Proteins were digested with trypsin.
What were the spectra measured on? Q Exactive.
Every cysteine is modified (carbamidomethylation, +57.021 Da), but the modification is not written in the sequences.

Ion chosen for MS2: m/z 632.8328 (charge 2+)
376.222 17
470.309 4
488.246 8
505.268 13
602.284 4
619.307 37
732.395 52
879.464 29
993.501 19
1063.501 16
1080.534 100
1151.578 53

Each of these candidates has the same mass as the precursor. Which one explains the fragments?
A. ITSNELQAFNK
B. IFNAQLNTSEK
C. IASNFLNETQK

C, IASNFLNETQK.

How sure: near certain
Annotated peaks: 376.222: y3 | 505.268: y4 | 619.307: y5 | 732.395: y6 | 879.464: y7 | 993.501: y8 | 1080.534: y9 | 1151.578: y10 | 602.284: y5-NH3 | 488.246: y8-H2O²⁺ | 1063.501: y9-NH3